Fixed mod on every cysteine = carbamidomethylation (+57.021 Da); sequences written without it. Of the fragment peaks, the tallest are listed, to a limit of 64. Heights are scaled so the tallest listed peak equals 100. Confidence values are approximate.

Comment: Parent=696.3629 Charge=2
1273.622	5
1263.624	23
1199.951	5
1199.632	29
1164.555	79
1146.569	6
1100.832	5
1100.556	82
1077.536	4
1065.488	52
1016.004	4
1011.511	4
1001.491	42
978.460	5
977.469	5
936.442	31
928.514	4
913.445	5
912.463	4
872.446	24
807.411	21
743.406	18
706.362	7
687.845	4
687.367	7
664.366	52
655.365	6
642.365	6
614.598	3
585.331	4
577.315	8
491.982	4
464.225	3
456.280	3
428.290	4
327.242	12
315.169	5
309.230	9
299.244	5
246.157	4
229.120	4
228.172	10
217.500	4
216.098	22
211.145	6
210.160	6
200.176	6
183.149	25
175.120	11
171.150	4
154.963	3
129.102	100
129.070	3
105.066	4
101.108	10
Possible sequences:
#1 KVVEETELM[Oxidation]AAR, very high, 99%
Modifications: oxidation on M9 | Monoisotopic mass: 1390.7126 Da | Share of listed intensity explained: 71% | Backbone bonds with an ion: 10 of 11 | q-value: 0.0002 | Protein match: Small ribosomal subunit protein mS23 (RSM25, P40496) | Protein's organism: Saccharomyces cerevisiae | Measured neutral mass: 1390.711 Da | Stretches of unproven order: M9-A10
Matched peaks:
1273.622	5 = ?
1263.624	23 = y11
1199.951	5 = ?
1199.632	29 = y11-64
1164.555	79 = y10
1146.569	6 = b10
1100.832	5 = ?
1100.556	82 = y10-64
1077.536	4 = ?
1065.488	52 = y9
1016.004	4 = ?
1011.511	4 = ?
1001.491	42 = y9-64
978.460	5 = ?
977.469	5 = ?
936.442	31 = y8
928.514	4 = b8
913.445	5 = ?
912.463	4 = ?
872.446	24 = y8-64
807.411	21 = y7
743.406	18 = y7-64
706.362	7 = y6
687.845	4 = p-17^2
687.367	7 = p-18^2
664.366	52 = p-64^2
655.365	6 = ?
642.365	6 = ?
614.598	3 = ?
585.331	4 = b5
577.315	8 = y5
491.982	4 = ?
464.225	3 = y4
456.280	3 = b4
428.290	4 = a4
327.242	12 = b3
315.169	5 = ?
309.230	9 = b3-18
299.244	5 = a3
246.157	4 = y2
229.120	4 = VE internal
228.172	10 = b2
217.500	4 = ?
216.098	22 = ?
211.145	6 = b2-17
210.160	6 = b2-18
200.176	6 = a2
183.149	25 = ?
175.120	11 = y1
171.150	4 = ?
154.963	3 = ?
129.102	100 = ?
129.070	3 = ?
105.066	4 = ?
101.108	10 = a1

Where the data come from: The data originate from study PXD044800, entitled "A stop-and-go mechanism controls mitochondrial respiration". Sample origin: Saccharomyces cerevisiae. Sample conditions: material: mitochondria. The protease here was trypsin. Acquisition was done on Orbitrap Exploris 480.